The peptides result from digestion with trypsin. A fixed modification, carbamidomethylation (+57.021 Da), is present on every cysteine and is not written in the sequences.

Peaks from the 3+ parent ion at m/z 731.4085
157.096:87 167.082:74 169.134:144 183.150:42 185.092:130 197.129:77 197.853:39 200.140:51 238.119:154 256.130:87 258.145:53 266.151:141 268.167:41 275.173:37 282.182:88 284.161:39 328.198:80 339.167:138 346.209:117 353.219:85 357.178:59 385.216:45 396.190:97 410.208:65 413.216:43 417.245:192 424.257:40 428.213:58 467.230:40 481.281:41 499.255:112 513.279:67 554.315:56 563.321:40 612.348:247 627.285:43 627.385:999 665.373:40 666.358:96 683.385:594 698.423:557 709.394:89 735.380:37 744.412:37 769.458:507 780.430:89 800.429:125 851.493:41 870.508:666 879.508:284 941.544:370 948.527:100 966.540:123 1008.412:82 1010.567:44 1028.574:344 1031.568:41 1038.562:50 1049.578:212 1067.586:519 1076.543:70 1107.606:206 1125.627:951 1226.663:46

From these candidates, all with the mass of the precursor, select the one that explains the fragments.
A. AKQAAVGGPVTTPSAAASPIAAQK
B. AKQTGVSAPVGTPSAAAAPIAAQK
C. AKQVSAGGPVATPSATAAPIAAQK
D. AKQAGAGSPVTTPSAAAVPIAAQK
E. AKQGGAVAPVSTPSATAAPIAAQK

E
Matched b and y ions stand at 9 for A, 8 for B, 16 for C, 6 for D and 22 for E.

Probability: 0.99
Peaks accounted for: y2 275.17, y3 346.21, y4 417.25, y6 627.39, y7 698.42, y8 769.46, y9 870.51, y10 941.54, y11 1028.57, y12 1125.63, y12++ 563.32, y13 1226.66, b2 200.14, b3 328.20, b4 385.22, b6 513.28, b7 612.35, b8 683.39, b9 780.43, b10 879.51, b11 966.54, b12 1067.59, y2-NH3 258.15, y11-H2O 1010.57, y12-H2O 1107.61, y12-H2O++ 554.32, b8-H2O 665.37, b8-NH3 666.36, b11-H2O 948.53, b12-H2O 1049.58, internal PS-CO 157.10, internal PS-H2O 167.08, internal PV-CO 169.13, internal PS 185.09, internal PV 197.13, internal PSA-H2O 238.12, internal PSA 256.13, internal PVS-H2O 266.15, internal VAP 268.17, internal API 282.18, internal PVS 284.16, internal AAPI 353.22, internal TPSA 357.18, internal PSATA 428.21, internal PIAAQ 481.28, internal PSATAA 499.26